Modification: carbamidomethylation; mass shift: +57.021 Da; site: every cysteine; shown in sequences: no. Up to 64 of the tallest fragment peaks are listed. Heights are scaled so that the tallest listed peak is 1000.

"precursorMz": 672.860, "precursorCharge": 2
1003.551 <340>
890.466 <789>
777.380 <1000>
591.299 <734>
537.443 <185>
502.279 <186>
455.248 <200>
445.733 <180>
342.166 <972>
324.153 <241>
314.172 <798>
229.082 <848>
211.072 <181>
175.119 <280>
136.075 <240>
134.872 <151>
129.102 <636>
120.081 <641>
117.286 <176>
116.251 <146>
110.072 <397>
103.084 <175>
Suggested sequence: [Acetyl]-EGLLLWCQRK
Reliability: 80%
Precursor neutral mass: 1343.705 Da
Labelled peaks: 777.380 is y5; 342.166 is b3; 229.082 is b2; 314.172 is a3; 890.466 is y6; 591.299 is y4; 129.102 is y1-18; 1003.551 is y7; 324.153 is b3-18; 455.248 is b4; 502.279 is y7^2+; 211.072 is b2-18; 445.733 is y6^2+

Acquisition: Source species: Homo sapiens. Experimental condition: run type: fraction series; material: kidney cortex biopsy, pooled; fraction: gel slice 08. The protein sample was treated with trypsin for digestion. The experiment used Q Exactive HF as its mass spectrometer.